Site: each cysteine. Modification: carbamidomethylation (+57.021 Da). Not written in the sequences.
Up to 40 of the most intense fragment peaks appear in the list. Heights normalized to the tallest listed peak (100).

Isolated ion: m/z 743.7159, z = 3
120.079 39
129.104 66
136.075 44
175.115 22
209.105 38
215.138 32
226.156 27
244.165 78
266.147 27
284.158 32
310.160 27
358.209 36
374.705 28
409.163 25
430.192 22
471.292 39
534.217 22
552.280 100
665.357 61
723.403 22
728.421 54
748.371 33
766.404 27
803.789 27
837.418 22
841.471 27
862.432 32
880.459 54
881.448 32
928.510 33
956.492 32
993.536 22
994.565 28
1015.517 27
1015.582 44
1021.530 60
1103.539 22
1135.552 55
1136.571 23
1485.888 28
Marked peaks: 244.165 y2+ +PK; 358.209 y3+ +N; 471.292 y4+ +L; 1021.530 y8+; 1135.552 y9+ +N; 209.105 b2+ +HA; 552.280 b5+ +TIE; 665.357 b6+ +I; 766.404 b7+ +T; 880.459 b8+ +N; 993.536 b9+ +L; 129.104 y1-H2O+; 226.156 y2-H2O+; 374.705 b7-H2O++; 862.432 b8-H2O+; 215.138 internal TI; 136.075 imm(Y)
Candidates, best first:
- HATIEITNLTNNYCLLNPK | 99%
Modified residues: only the fixed ones | Intensity explained: 54% | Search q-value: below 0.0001

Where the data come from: Sampled organism(s): Cyprinus carpio. The digest was prepared with trypsin. Data acquired on TripleTOF 5600.